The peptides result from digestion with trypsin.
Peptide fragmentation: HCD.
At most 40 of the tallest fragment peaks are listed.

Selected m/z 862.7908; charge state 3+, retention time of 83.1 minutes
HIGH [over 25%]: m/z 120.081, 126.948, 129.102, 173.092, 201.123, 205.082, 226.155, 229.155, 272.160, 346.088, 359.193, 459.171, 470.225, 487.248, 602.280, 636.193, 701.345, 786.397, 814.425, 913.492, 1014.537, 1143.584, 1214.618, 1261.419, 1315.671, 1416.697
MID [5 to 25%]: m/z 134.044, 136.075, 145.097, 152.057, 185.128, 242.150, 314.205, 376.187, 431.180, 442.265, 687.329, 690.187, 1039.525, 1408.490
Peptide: TAVTDAAGVASLLTTAETVIVDQPKD - confident, 99%
PTMs: none
Chemical formula: C111H188N28O42
Monoisotopic mass: 2585.3436 Da
Precursor error: +2.7 ppm
Matched intensity: 59%
Bond coverage: 16 of 25
Source protein: 60 kDa heat shock protein, mitochondrial (HSPD1, A0A2B4SKV8)
Position in protein: 537-562
Organism: Stylophora pistillata
Neutral mass: 2585.351 Da
Cleavage: one end was not made by the enzyme
Interpreted peaks: 359.19 [y(3)], 814.43 [y(7)], 173.09 [b(2)], 701.35 [y(6)], 1143.58 [y(10)], 786.40 [b(9)], 602.28 [y(5)], 1014.54 [y(9)], 226.16 [int PK], 470.23 [b(5)-H2O], 201.12 [int VT], 913.49 [y(8)], 1416.70 [y(13)], 1214.62 [y(11)], 272.16 [b(3)], 1315.67 [y(12)], 487.25 [y(4)], 134.04 [y(1)], 145.10 [a(2)], 687.33 [b(8)], 1039.53 [b(12)-H2O], 314.21 [int SLL]